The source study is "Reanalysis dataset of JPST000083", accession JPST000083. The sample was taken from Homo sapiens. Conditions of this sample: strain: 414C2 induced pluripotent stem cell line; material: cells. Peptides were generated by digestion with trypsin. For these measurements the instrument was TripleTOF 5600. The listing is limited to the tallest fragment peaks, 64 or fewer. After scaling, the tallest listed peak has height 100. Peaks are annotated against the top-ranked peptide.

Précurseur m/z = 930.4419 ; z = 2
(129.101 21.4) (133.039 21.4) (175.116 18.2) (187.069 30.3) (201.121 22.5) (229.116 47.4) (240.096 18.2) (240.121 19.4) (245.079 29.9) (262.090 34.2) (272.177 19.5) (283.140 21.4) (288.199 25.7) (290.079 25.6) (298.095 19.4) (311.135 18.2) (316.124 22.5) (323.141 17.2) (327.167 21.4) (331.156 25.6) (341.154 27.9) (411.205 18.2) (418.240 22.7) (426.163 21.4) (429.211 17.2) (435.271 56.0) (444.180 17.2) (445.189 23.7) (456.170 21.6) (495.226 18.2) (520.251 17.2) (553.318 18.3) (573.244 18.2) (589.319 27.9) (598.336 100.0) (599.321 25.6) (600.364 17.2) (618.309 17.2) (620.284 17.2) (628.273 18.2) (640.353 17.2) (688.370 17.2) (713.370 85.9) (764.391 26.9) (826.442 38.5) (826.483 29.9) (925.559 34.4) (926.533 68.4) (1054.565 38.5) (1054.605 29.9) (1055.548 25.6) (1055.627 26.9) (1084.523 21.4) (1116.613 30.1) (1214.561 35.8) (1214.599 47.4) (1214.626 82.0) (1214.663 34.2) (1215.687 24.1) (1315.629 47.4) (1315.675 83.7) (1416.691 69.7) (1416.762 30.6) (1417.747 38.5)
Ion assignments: 175.116 -> y1+, 187.069 -> b2+, 288.199 -> y2+, 418.240 -> y3-NH3+, 426.163 -> b4-H2O+, 435.271 -> y3+, 444.180 -> b4+, 598.336 -> y4+, 713.370 -> y5+, 826.442 -> y6+, 1054.565 -> y8+, 1214.599 -> y9+, 1315.629 -> y10+, 1416.691 -> y11+
Top candidate: ADEQTTC[+57.0215]EVLDYFLR, probability 99%
Molecular formula: C80H122N20O29S | Calculated monoisotopic mass: 1858.8407 Da | Matched intensity: 31% | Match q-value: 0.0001 | Protein match: Integrator complex subunit 1 (INTS1, Q8N201) | Residues: 963-977